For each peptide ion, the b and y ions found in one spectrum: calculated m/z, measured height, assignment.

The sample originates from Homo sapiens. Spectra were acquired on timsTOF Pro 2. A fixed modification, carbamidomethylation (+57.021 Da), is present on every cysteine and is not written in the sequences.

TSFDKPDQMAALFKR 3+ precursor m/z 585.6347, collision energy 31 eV
282.19 / 71 y4(2+)
303.21 / 43 y2
317.71 / 53 y5(2+)
353.22 / 24 y6(2+)
450.28 / 81 y3
451.18 / 11 b4
460.21 / 40 b8(2+)
482.77 / 21 y8(2+)
525.73 / 28 b9(2+)
563.37 / 54 y4
579.28 / 43 b5
588.81 / 40 y10(2+)
634.40 / 85 y5
652.86 / 100 y11(2+)
676.33 / 38 b6
705.44 / 53 y6
710.37 / 22 y12(2+)
783.91 / 39 y13(2+)
827.42 / 65 y14(2+)
836.48 / 10 y7
919.42 / 65 b8
964.54 / 31 y8
1079.57 / 24 y9
1176.62 / 55 y10

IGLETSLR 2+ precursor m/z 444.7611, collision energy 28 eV
288.20 / 30 y2
375.24 / 26 y3
476.28 / 49 y4
601.32 / 8 b6
605.33 / 31 y5
718.41 / 42 y6
775.43 / 100 y7

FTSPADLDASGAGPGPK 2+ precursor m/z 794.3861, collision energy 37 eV
336.16 / 15 b3
455.26 / 29 y5
504.25 / 100 b5
583.32 / 76 y7
619.27 / 48 b6
670.35 / 72 y8
741.39 / 45 y9
856.42 / 73 y10
969.50 / 38 y11
1084.53 / 65 y12
1155.56 / 41 y13
1252.62 / 13 y14

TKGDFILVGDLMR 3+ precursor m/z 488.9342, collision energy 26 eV
306.16 / 10 y2
402.20 / 11 b4
402.23 / 13 y7(2+)
419.24 / 21 y3
534.27 / 58 y4
549.27 / 17 b5
591.29 / 100 y5
662.35 / 18 b6
690.36 / 73 y6
775.43 / 19 b7
803.44 / 5 y7
1046.55 / 6 b10

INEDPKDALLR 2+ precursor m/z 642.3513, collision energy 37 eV
472.20 / 55 b4
472.32 / 100 y4
587.35 / 54 y5
715.45 / 13 y6
812.50 / 28 y7
927.53 / 72 y8
996.50 / 43 b9

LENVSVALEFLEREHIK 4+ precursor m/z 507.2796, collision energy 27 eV
357.18 / 91 b3
543.28 / 100 b5
657.36 / 32 y10(2+)
682.40 / 38 y5
692.88 / 71 y11(2+)
742.42 / 65 y12(2+)

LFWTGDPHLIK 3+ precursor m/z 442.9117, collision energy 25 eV
255.67 / 27 y4(2+)
260.20 / 44 y2
261.16 / 47 b2
373.28 / 39 y3
510.34 / 100 y4
548.29 / 19 b4
607.39 / 53 y5
880.49 / 8 y8
1067.53 / 24 b9

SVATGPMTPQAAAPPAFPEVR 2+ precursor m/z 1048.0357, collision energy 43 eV
500.28 / 36 y4
745.35 / 36 b8
815.44 / 21 y7
912.49 / 70 y8
1054.57 / 65 y10
1112.54 / 36 b12
1125.61 / 100 y11
1183.58 / 83 b13
1350.72 / 32 y13

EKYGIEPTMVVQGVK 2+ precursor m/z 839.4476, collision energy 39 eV
258.14 / 39 b2
303.20 / 100 y3
421.21 / 26 b3
431.26 / 14 y4
530.33 / 24 y5
591.31 / 77 b5
720.36 / 11 b6
918.46 / 12 b8
958.54 / 24 y9
1087.58 / 43 y10
1257.69 / 25 y12
1420.75 / 26 y13

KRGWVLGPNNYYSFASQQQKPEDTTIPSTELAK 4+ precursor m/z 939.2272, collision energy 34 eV
373.21 / 64 y7(2+)
504.79 / 71 b9(2+)
561.81 / 62 b10(2+)
627.37 / 13 b5
643.34 / 49 b11(2+)
724.88 / 65 b12(2+)
740.46 / 95 b6
745.41 / 100 y7
797.48 / 12 b7
877.44 / 32 b15(2+)
893.47 / 27 y16(2+)
1036.53 / 68 y19(2+)
1060.59 / 32 y10
1110.06 / 33 y20(2+)
1113.05 / 15 b19(2+)
1122.62 / 12 b10
1153.58 / 31 y21(2+)
1235.11 / 92 y22(2+)
1373.66 / 32 y24(2+)

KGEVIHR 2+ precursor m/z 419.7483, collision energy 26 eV
312.18 / 39 y2
425.26 / 93 y3
524.33 / 100 y4
653.37 / 31 y5
664.38 / 16 b6
710.39 / 31 y6